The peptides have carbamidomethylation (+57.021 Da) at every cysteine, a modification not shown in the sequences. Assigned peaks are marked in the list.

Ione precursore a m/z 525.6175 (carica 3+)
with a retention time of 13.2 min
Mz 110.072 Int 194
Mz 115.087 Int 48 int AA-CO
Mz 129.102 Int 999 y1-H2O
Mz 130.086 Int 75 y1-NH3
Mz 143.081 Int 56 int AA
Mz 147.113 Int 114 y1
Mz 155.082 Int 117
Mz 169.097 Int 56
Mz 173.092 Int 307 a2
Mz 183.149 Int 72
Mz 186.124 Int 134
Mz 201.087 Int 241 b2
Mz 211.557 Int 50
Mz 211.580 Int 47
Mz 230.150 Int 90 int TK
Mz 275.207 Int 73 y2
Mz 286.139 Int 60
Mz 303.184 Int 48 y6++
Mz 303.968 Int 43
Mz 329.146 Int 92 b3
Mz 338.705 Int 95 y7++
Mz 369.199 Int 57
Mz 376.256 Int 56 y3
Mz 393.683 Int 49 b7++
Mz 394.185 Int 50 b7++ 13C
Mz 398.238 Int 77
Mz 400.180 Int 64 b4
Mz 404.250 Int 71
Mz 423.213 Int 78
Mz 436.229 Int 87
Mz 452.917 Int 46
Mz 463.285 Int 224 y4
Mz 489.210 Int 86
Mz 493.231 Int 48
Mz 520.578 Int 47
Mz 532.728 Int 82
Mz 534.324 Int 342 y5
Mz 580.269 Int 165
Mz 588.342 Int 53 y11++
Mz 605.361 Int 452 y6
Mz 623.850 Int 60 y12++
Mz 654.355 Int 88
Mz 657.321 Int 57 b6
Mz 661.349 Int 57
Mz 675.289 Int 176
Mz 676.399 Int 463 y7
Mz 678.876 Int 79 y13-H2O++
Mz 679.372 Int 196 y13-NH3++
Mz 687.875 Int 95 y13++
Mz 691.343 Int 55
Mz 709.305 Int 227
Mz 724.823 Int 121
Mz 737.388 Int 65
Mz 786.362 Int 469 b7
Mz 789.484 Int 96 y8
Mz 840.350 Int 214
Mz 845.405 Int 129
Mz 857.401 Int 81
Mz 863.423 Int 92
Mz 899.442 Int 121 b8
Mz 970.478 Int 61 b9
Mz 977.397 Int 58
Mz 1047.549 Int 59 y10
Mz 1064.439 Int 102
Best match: AEQAKEEIAAASTKK
Match probability: 99%
Other possibilities: none close
Modifications: none
Molecular formula: C66H115N19O25
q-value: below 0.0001
From protein: Triadin (Trdn, E9Q9K5)
Location: 420-434
Taxon: Mus musculus
Order not shown by the fragments: A1-E2
Probably mixed in: KVDAVSHMESSGSSR, charge 3, m/z 526.25; its peaks: y6 at 580.269; b7 at 737.388; y8 at 840.350; y10 at 1064.439

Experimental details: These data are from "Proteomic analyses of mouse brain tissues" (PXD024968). Taxon: Mus musculus. For digestion, trypsin was used. Mass spectrometer: Q Exactive HF. Fragmentation method: HCD.